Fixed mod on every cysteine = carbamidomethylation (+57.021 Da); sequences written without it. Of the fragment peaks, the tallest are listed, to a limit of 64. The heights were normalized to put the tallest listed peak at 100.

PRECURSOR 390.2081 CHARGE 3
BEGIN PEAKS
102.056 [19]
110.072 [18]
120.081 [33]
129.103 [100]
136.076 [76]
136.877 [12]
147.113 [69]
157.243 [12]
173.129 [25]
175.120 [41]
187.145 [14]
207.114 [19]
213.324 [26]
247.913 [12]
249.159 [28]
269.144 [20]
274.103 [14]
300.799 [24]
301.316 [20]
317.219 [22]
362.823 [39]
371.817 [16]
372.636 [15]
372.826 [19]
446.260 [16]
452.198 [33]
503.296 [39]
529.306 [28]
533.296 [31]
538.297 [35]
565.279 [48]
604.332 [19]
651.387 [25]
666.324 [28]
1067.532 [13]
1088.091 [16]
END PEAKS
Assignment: KCYLASEGLK
Estimated probability: 99%
Molecular formula: C51H85N13O16S
Error: +5.7 ppm
Explained intensity: 44%
Bonds covered: 6 of 9
Neutral mass: 1167.602 Da
Fragment ions: 102.056 imm(E), 129.103 y1-18, 136.076 imm(Y), 147.113 y1, 274.103 internal SEG, 317.219 y3, 446.260 y4, 452.198 b3, 533.296 y5, 565.279 b4, 604.332 y6

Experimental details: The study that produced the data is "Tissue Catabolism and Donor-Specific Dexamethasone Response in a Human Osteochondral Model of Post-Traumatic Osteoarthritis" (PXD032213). The sample was obtained from Homo sapiens. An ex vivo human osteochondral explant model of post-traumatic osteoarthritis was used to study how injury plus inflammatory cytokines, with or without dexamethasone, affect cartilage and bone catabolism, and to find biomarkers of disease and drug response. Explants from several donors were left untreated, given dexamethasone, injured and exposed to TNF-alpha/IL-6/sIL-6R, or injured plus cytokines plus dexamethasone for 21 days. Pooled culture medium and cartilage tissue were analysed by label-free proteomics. Sample details: material: articular cartilage; clinical group: normal (Collins grade 0-1); treatment: no treatment; time: 21 days culture; medium: low-glucose phenol red-free DMEM. Protease: trypsin. MS/MS on Q Exactive HF-X, fragmentation by HCD.